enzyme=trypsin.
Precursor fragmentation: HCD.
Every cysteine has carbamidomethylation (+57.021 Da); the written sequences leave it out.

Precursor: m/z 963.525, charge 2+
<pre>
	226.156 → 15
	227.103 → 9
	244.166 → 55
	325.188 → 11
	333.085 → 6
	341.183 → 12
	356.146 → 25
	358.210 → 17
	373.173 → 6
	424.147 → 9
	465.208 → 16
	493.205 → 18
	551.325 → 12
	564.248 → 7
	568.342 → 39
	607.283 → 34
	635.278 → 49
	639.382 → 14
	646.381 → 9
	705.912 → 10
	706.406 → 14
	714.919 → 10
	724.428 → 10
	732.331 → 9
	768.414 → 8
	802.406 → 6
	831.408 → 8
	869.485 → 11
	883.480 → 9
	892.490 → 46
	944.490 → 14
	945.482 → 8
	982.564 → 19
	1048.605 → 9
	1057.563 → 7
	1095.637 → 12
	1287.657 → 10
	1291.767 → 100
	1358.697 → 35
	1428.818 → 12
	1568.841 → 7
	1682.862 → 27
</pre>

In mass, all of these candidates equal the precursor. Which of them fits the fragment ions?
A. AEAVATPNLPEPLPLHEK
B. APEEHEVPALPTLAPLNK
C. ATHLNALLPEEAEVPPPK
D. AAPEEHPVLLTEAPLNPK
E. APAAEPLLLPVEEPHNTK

The answer is D.

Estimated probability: 99%
Interpreted peaks: 226.156 [y2-H2O] | 227.103 [int. PE] | 244.166 [y2] | 325.188 [int. PLN] | 341.183 [y3-NH3] | 356.146 [int. PEE] | 358.210 [y3] | 493.205 [int. PEEH] | 551.325 [y5-NH3] | 568.342 [y5] | 607.283 [a6] | 635.278 [b6] | 639.382 [y6] | 646.381 [y12 2+] | 705.912 [y13-H2O 2+] | 706.406 [y13-NH3 2+] | 714.919 [y13 2+] | 732.331 [b7] | 768.414 [y7] | 831.408 [b8] | 869.485 [y8] | 883.480 [y16-H2O 2+] | 892.490 [y16 2+] | 944.490 [b9] | 982.564 [y9] | 1057.563 [b10] | 1095.637 [y10] | 1287.657 [b12] | 1291.767 [y12] | 1358.697 [b13] | 1428.818 [y13] | 1568.841 [b15] | 1682.862 [b16]